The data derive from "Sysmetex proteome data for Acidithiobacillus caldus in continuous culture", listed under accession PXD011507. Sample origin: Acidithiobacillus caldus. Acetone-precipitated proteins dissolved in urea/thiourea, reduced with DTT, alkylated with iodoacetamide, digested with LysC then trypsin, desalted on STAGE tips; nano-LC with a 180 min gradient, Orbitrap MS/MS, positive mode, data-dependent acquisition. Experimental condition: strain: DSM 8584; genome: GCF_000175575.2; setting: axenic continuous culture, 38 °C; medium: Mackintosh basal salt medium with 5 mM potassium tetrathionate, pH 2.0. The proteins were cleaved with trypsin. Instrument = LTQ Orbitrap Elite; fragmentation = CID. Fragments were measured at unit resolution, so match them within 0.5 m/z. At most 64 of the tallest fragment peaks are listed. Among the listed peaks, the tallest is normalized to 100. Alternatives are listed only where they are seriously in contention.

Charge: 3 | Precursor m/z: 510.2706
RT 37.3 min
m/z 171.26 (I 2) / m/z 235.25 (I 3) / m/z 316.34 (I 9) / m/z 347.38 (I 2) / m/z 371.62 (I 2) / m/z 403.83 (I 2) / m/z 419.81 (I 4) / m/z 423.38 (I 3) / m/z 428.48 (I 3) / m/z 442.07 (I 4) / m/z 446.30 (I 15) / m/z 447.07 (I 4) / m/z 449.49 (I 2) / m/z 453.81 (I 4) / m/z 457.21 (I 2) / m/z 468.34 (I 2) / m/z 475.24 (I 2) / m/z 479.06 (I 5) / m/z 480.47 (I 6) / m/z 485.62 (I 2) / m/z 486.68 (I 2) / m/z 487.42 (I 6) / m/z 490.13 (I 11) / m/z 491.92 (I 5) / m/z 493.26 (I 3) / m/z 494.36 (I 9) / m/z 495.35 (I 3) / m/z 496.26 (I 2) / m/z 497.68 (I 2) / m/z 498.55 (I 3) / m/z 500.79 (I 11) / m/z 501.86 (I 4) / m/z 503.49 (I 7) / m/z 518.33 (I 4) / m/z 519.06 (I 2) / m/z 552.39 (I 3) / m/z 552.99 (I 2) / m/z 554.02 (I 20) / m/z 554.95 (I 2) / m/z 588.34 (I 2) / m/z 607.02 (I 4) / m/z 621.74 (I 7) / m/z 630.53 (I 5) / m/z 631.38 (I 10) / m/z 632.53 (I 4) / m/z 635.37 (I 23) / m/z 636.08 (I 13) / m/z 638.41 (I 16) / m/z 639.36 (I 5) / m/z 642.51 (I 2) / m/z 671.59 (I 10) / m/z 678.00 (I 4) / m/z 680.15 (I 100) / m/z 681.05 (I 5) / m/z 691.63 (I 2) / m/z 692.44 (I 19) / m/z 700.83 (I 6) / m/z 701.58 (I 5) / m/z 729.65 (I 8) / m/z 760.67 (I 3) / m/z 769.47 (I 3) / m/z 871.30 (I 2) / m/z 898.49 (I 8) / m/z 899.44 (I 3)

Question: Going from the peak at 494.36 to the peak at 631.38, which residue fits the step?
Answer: Between the peaks lies a gap of 137.02, matching histidine (H), for which the residue mass is 137.06.

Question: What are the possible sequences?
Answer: AVVRPDMEHAYLK
Match confidence: almost certain

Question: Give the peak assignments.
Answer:
423.38,y(3)
494.36,y(4)
631.38,y(5)
316.34,y(5)++
446.30,y(7)++
552.39,y(9)++
630.53,y(10)++
680.15,y(11)++
729.65,y(12)++
171.26,b(2)
638.41,b(6)
769.47,b(7)
898.49,b(8)
518.33,b(9)++
554.02,b(10)++
635.37,b(11)++
495.35,y(4) M+1
632.53,y(5) M+1
639.36,b(6) M+1
899.44,b(8) M+1